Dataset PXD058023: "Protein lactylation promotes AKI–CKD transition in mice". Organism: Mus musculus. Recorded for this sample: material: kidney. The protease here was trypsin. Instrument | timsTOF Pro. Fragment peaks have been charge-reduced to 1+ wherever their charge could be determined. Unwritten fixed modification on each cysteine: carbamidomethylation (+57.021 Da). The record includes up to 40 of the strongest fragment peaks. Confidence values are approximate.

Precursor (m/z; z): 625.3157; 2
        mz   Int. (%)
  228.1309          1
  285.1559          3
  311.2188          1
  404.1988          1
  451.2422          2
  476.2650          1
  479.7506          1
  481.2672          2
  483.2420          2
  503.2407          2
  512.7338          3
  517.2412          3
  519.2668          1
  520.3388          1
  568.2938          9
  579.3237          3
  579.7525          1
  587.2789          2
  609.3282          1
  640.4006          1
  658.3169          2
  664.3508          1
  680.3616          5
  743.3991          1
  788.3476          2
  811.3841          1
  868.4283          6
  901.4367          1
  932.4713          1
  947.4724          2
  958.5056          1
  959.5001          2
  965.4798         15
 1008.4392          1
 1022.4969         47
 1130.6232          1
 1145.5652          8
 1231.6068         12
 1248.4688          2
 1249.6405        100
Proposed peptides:
1. NLGPGMTK[+86.0368]M[+15.9949]AK: medium, 80%
2. NLGPGMTKM[+15.9949]AK[+86.0368]: very low, 10%
Organism: Mus musculus
Peak identities for the leading candidate:
* 579.32 = y4
* 680.36 = y5
* 868.43 = y7
* 965.48 = y8
* 483.24 = y8^2
* 1022.50 = y9
* 568.29 = y10^2
* 228.13 = b2
* 285.16 = b3
* 947.47 = y8-18
* 451.24 = y8-64^2
* 958.51 = y9-64
* 503.24 = y9-17^2